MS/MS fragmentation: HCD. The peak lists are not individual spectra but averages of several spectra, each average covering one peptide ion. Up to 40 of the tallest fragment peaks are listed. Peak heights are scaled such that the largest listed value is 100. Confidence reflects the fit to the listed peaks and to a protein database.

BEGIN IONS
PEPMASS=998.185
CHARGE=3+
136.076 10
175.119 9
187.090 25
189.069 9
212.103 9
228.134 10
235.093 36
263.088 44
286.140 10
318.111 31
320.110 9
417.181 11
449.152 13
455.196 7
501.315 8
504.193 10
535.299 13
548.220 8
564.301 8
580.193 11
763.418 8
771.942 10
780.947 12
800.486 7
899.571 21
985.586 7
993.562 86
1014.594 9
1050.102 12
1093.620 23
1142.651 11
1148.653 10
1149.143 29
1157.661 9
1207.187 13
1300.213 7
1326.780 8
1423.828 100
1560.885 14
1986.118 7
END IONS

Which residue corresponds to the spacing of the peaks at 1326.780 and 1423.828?
The interval measures 97.048 and matches proline (P), residue mass 97.053.

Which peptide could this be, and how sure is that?
MMMGEVQSLPSAGLHPALQDALTLALAAR
Match confidence: very strong, 99%
Could also be: n/a

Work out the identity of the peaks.
175.119 y1, 189.069 int. MG, 228.134 int. VQ, 235.093 a2, 263.088 b2, 286.140 int. GEV, 318.111 int. MGE, 320.110 int. MMG, 417.181 int. MGEV, 449.152 int. MMGE, 501.315 y5, 580.193 b5, 771.942 y15-H2O++, 780.947 y15++, 899.571 y9, 993.562 y20++, 1014.594 y10, 1050.102 y21++, 1093.620 y22++, 1142.651 y11, 1148.653 y23-H2O++, 1149.143 y23-NH3++, 1207.187 y24++, 1300.213 y26++, 1326.780 y13, 1423.828 y14, 1560.885 y15, 1986.118 y20